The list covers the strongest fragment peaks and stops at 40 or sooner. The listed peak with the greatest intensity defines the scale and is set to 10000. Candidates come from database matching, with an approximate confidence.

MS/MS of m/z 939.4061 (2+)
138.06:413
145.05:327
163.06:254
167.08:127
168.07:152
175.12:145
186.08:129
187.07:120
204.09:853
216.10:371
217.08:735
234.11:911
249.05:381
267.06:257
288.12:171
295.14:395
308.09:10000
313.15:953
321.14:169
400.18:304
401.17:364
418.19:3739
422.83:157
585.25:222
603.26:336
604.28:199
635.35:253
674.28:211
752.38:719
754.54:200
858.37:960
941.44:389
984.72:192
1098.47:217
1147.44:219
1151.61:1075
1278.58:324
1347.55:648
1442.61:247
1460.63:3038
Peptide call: TDASEVKPC(+57.02)EDDLPSQS
Confidence: very strong, 99%
Mods: carbamidomethylation on C9
Calculated mass: 1876.7997 Da
Share of listed intensity explained: 42%
Backbone bonds with an ion: 8 of 16
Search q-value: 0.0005
Protein match: Beta-2-glycoprotein 1 (CEP112, G1SJM1)
Protein's organism: Oryctolagus cuniculus
Precursor neutral mass: 1876.798 Da
Interpreted peaks: 418.19 is y4, 1460.63 is b13, 313.15 is internal PSQ, 234.11 is y2, 217.08 is b2, 1347.55 is b12, 295.14 is internal PSQ-H2O, 216.10 is y2-H2O, 401.17 is y4-NH3, 603.26 is b6, 400.18 is y4-H2O, 1442.61 is b13-H2O, 585.25 is b6-H2O, 1147.44 is y10, 674.28 is b12++, 288.12 is b3, 321.14 is y3

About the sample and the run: Experimental condition: organism: Ixodes scapularis; material: saliva. Proteolytic enzyme: trypsin. Instrument | Q Exactive.